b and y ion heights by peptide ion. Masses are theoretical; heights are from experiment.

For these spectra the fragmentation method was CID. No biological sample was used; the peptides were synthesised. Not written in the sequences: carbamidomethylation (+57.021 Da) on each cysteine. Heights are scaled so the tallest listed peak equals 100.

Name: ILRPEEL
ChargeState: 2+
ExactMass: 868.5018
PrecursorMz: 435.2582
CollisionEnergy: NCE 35
ms2:
  - mz: 132.102
    intensity: 11.0
    assignment: "y1"
  - mz: 227.175
    intensity: 30.0
    assignment: "b2"
  - mz: 261.145
    intensity: 5.0
    assignment: "y2"
  - mz: 305.190
    intensity: 3.0
    assignment: "b5^2"
  - mz: 322.174
    intensity: 3.0
    assignment: "y5^2"
  - mz: 369.711
    intensity: 52.0
    assignment: "b6^2"
  - mz: 378.716
    intensity: 4.0
    assignment: "y6^2"
  - mz: 383.277
    intensity: 75.0
    assignment: "b3"
  - mz: 390.187
    intensity: 3.0
    assignment: "y3"
  - mz: 487.240
    intensity: 67.0
    assignment: "y4"
  - mz: 609.372
    intensity: 24.0
    assignment: "b5"
  - mz: 643.341
    intensity: 100.0
    assignment: "y5"
  - mz: 738.414
    intensity: 86.0
    assignment: "b6"
  - mz: 756.425
    intensity: 17.0
    assignment: "y6"

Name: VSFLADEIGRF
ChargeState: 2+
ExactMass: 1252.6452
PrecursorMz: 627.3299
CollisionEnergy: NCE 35
ms2:
  - mz: 322.187
    intensity: 9.0
    assignment: "y2"
  - mz: 334.176
    intensity: 5.0
    assignment: "b3"
  - mz: 379.209
    intensity: 29.0
    assignment: "y3"
  - mz: 447.260
    intensity: 11.0
    assignment: "b4"
  - mz: 492.293
    intensity: 16.0
    assignment: "y4"
  - mz: 518.297
    intensity: 13.0
    assignment: "b5"
  - mz: 534.280
    intensity: 25.0
    assignment: "y9^2"
  - mz: 544.790
    intensity: 100.0
    assignment: "b10^2"
  - mz: 577.796
    intensity: 4.0
    assignment: "y10^2"
  - mz: 621.336
    intensity: 3.0
    assignment: "y5"
  - mz: 633.324
    intensity: 1.0
    assignment: "b6"
  - mz: 736.362
    intensity: 37.0
    assignment: "y6"
  - mz: 762.367
    intensity: 12.0
    assignment: "b7"
  - mz: 807.400
    intensity: 39.0
    assignment: "y7"
  - mz: 875.451
    intensity: 17.0
    assignment: "b8"
  - mz: 920.484
    intensity: 11.0
    assignment: "y8"
  - mz: 932.472
    intensity: 6.0
    assignment: "b9"
  - mz: 1067.552
    intensity: 8.0
    assignment: "y9"
  - mz: 1088.573
    intensity: 15.0
    assignment: "b10"

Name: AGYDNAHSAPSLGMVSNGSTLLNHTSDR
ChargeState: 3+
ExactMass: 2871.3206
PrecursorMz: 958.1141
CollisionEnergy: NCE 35
ms2:
  - mz: 290.146
    intensity: 1.0
    assignment: "y2"
  - mz: 365.167
    intensity: 2.0
    assignment: "y6^2"
  - mz: 377.178
    intensity: 7.0
    assignment: "y3"
  - mz: 407.156
    intensity: 3.0
    assignment: "b4"
  - mz: 408.667
    intensity: 1.0
    assignment: "b8^2"
  - mz: 421.709
    intensity: 3.0
    assignment: "y7^2"
  - mz: 478.226
    intensity: 21.0
    assignment: "y4"
  - mz: 521.199
    intensity: 3.0
    assignment: "b5"
  - mz: 528.775
    intensity: 6.0
    assignment: "y9^2"
  - mz: 572.291
    intensity: 4.0
    assignment: "y10^2"
  - mz: 592.236
    intensity: 8.0
    assignment: "b6"
  - mz: 600.802
    intensity: 8.0
    assignment: "y11^2"
  - mz: 615.284
    intensity: 30.0
    assignment: "y5"
  - mz: 621.281
    intensity: 17.0
    assignment: "b13^2"
  - mz: 657.823
    intensity: 11.0
    assignment: "y12^2"
  - mz: 686.801
    intensity: 9.0
    assignment: "b14^2"
  - mz: 701.339
    intensity: 32.0
    assignment: "y13^2"
  - mz: 729.295
    intensity: 97.0
    assignment: "b7"
  - mz: 736.335
    intensity: 7.0
    assignment: "b15^2"
  - mz: 750.874
    intensity: 18.0
    assignment: "y14^2"
  - mz: 779.851
    intensity: 4.0
    assignment: "b16^2"
  - mz: 816.327
    intensity: 29.0
    assignment: "b8"
  - mz: 836.873
    intensity: 9.0
    assignment: "b17^2"
  - mz: 842.411
    intensity: 65.0
    assignment: "y7"
  - mz: 844.905
    intensity: 23.0
    assignment: "y16^2"
  - mz: 865.384
    intensity: 19.0
    assignment: "b18^2"
  - mz: 887.364
    intensity: 57.0
    assignment: "b9"
  - mz: 901.447
    intensity: 11.0
    assignment: "y17^2"
  - mz: 908.900
    intensity: 4.0
    assignment: "b19^2"
  - mz: 944.963
    intensity: 5.0
    assignment: "y18^2"
  - mz: 984.417
    intensity: 32.0
    assignment: "b10"
  - mz: 993.489
    intensity: 100.0
    assignment: "y19^2"
  - mz: 1015.965
    intensity: 5.0
    assignment: "b21^2"
  - mz: 1029.008
    intensity: 54.0
    assignment: "y20^2"
  - mz: 1056.543
    intensity: 33.0
    assignment: "y9"
  - mz: 1071.449
    intensity: 7.0
    assignment: "b11"
  - mz: 1072.507
    intensity: 82.0
    assignment: "b22^2"
  - mz: 1129.529
    intensity: 7.0
    assignment: "b23^2"
  - mz: 1141.053
    intensity: 97.0
    assignment: "y22^2"
  - mz: 1143.575
    intensity: 20.0
    assignment: "y10"
  - mz: 1176.572
    intensity: 21.0
    assignment: "y23^2"
  - mz: 1184.533
    intensity: 22.0
    assignment: "b12"
  - mz: 1198.058
    intensity: 27.0
    assignment: "b24^2"
  - mz: 1200.597
    intensity: 36.0
    assignment: "y11"
  - mz: 1233.593
    intensity: 9.0
    assignment: "y24^2"
  - mz: 1241.555
    intensity: 19.0
    assignment: "b13"
  - mz: 1248.582
    intensity: 20.0
    assignment: "b25^2"
  - mz: 1291.107
    intensity: 4.0
    assignment: "y25^2"
  - mz: 1314.640
    intensity: 23.0
    assignment: "y12"
  - mz: 1349.612
    intensity: 43.0
    assignment: "b27^2"
  - mz: 1372.595
    intensity: 22.0
    assignment: "b14"
  - mz: 1401.149
    intensity: 2.0
    assignment: "y27^2"
  - mz: 1401.672
    intensity: 64.0
    assignment: "y13"
  - mz: 1471.663
    intensity: 25.0
    assignment: "b15"
  - mz: 1500.740
    intensity: 12.0
    assignment: "y14"
  - mz: 1558.695
    intensity: 6.0
    assignment: "b16"
  - mz: 1631.781
    intensity: 1.0
    assignment: "y15"
  - mz: 1672.738
    intensity: 5.0
    assignment: "b17"
  - mz: 1688.802
    intensity: 3.0
    assignment: "y16"
  - mz: 1729.760
    intensity: 3.0
    assignment: "b18"
  - mz: 1816.792
    intensity: 2.0
    assignment: "b19"

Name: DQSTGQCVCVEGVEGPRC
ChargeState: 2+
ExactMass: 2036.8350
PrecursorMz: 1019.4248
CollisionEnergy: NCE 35
ms2:
  - mz: 432.202
    intensity: 10.5
    assignment: "y3"
  - mz: 489.224
    intensity: 60.5
    assignment: "y4"
  - mz: 617.253
    intensity: 5.3
    assignment: "b6"
  - mz: 618.266
    intensity: 57.9
    assignment: "y5"
  - mz: 717.335
    intensity: 10.5
    assignment: "y6"
  - mz: 774.356
    intensity: 84.2
    assignment: "y7"
  - mz: 775.331
    intensity: 21.1
    assignment: "y13^2"
  - mz: 777.283
    intensity: 5.3
    assignment: "b7"
  - mz: 803.842
    intensity: 5.3
    assignment: "y14^2"
  - mz: 854.366
    intensity: 21.1
    assignment: "y15^2"
  - mz: 876.352
    intensity: 18.4
    assignment: "b8"
  - mz: 897.882
    intensity: 26.3
    assignment: "y16^2"
  - mz: 903.399
    intensity: 71.0
    assignment: "y8"
  - mz: 930.404
    intensity: 15.8
    assignment: "b17^2"
  - mz: 961.911
    intensity: 10.5
    assignment: "y17^2"
  - mz: 1002.467
    intensity: 26.3
    assignment: "y9"
  - mz: 1036.382
    intensity: 5.3
    assignment: "b9"
  - mz: 1135.451
    intensity: 15.8
    assignment: "b10"
  - mz: 1162.498
    intensity: 100.0
    assignment: "y10"
  - mz: 1261.566
    intensity: 26.3
    assignment: "y11"
  - mz: 1264.493
    intensity: 23.7
    assignment: "b11"
  - mz: 1321.515
    intensity: 5.3
    assignment: "b12"
  - mz: 1420.583
    intensity: 29.0
    assignment: "b13"
  - mz: 1421.597
    intensity: 47.4
    assignment: "y12"
  - mz: 1549.656
    intensity: 29.0
    assignment: "y13"
  - mz: 1606.677
    intensity: 18.4
    assignment: "y14"

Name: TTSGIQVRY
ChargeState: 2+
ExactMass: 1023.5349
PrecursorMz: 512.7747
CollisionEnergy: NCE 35
ms2:
  - mz: 182.081
    intensity: 6.0
    assignment: "y1"
  - mz: 203.103
    intensity: 21.0
    assignment: "b2"
  - mz: 338.182
    intensity: 23.0
    assignment: "y2"
  - mz: 339.700
    intensity: 1.0
    assignment: "y5^2"
  - mz: 347.156
    intensity: 2.0
    assignment: "b4"
  - mz: 411.727
    intensity: 25.0
    assignment: "y7^2"
  - mz: 422.238
    intensity: 23.0
    assignment: "b8^2"
  - mz: 437.251
    intensity: 21.0
    assignment: "y3"
  - mz: 460.240
    intensity: 15.0
    assignment: "b5"
  - mz: 462.251
    intensity: 4.0
    assignment: "y8^2"
  - mz: 565.309
    intensity: 53.0
    assignment: "y4"
  - mz: 588.299
    intensity: 7.0
    assignment: "b6"
  - mz: 678.393
    intensity: 8.0
    assignment: "y5"
  - mz: 687.367
    intensity: 10.0
    assignment: "b7"
  - mz: 735.415
    intensity: 18.0
    assignment: "y6"
  - mz: 822.447
    intensity: 100.0
    assignment: "y7"
  - mz: 843.468
    intensity: 12.0
    assignment: "b8"

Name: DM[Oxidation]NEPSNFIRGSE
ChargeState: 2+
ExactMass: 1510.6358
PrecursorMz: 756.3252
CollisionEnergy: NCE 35
ms2:
  - mz: 263.070
    intensity: 6.0
    assignment: "b2"
  - mz: 292.114
    intensity: 1.0
    assignment: "y3"
  - mz: 377.113
    intensity: 6.0
    assignment: "b3"
  - mz: 448.215
    intensity: 33.0
    assignment: "y4"
  - mz: 503.751
    intensity: 2.0
    assignment: "y9^2"
  - mz: 506.155
    intensity: 37.0
    assignment: "b4"
  - mz: 561.299
    intensity: 12.0
    assignment: "y5"
  - mz: 610.772
    intensity: 12.0
    assignment: "b10^2"
  - mz: 625.294
    intensity: 4.0
    assignment: "y11^2"
  - mz: 639.283
    intensity: 5.0
    assignment: "b11^2"
  - mz: 682.799
    intensity: 52.0
    assignment: "b12^2"
  - mz: 690.240
    intensity: 4.0
    assignment: "b6"
  - mz: 698.812
    intensity: 16.0
    assignment: "y12^2"
  - mz: 708.367
    intensity: 12.0
    assignment: "y6"
  - mz: 804.283
    intensity: 4.0
    assignment: "b7"
  - mz: 822.410
    intensity: 6.0
    assignment: "y7"
  - mz: 909.442
    intensity: 2.0
    assignment: "y8"
  - mz: 951.351
    intensity: 5.0
    assignment: "b8"
  - mz: 1006.495
    intensity: 100.0
    assignment: "y9"
  - mz: 1064.435
    intensity: 16.0
    assignment: "b9"
  - mz: 1135.538
    intensity: 4.0
    assignment: "y10"
  - mz: 1220.536
    intensity: 9.0
    assignment: "b10"
  - mz: 1249.581
    intensity: 8.0
    assignment: "y11"
  - mz: 1277.558
    intensity: 2.0
    assignment: "b11"

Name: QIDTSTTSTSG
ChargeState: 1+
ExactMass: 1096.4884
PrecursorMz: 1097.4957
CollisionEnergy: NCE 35
ms2:
  - mz: 452.199
    intensity: 3.8
    assignment: "y5"
  - mz: 458.225
    intensity: 5.1
    assignment: "b4"
  - mz: 545.257
    intensity: 15.4
    assignment: "b5"
  - mz: 553.246
    intensity: 14.1
    assignment: "y6"
  - mz: 640.278
    intensity: 24.4
    assignment: "y7"
  - mz: 646.304
    intensity: 12.8
    assignment: "b6"
  - mz: 741.326
    intensity: 20.5
    assignment: "y8"
  - mz: 747.352
    intensity: 41.0
    assignment: "b7"
  - mz: 834.384
    intensity: 55.1
    assignment: "b8"
  - mz: 856.353
    intensity: 38.5
    assignment: "y9"
  - mz: 935.432
    intensity: 78.2
    assignment: "b9"
  - mz: 969.437
    intensity: 43.6
    assignment: "y10"
  - mz: 1022.464
    intensity: 100.0
    assignment: "b10"

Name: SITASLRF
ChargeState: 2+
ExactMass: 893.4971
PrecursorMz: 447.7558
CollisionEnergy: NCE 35
ms2:
  - mz: 166.086
    intensity: 20.0
    assignment: "y1"
  - mz: 201.123
    intensity: 32.0
    assignment: "b2"
  - mz: 302.171
    intensity: 8.0
    assignment: "b3"
  - mz: 322.187
    intensity: 4.0
    assignment: "y2"
  - mz: 347.698
    intensity: 16.0
    assignment: "y6^2"
  - mz: 365.216
    intensity: 15.0
    assignment: "b7^2"
  - mz: 373.208
    intensity: 7.0
    assignment: "b4"
  - mz: 404.240
    intensity: 2.0
    assignment: "y7^2"
  - mz: 435.271
    intensity: 9.0
    assignment: "y3"
  - mz: 460.240
    intensity: 2.0
    assignment: "b5"
  - mz: 522.303
    intensity: 18.0
    assignment: "y4"
  - mz: 573.324
    intensity: 1.0
    assignment: "b6"
  - mz: 593.341
    intensity: 16.0
    assignment: "y5"
  - mz: 694.388
    intensity: 100.0
    assignment: "y6"
  - mz: 729.425
    intensity: 27.0
    assignment: "b7"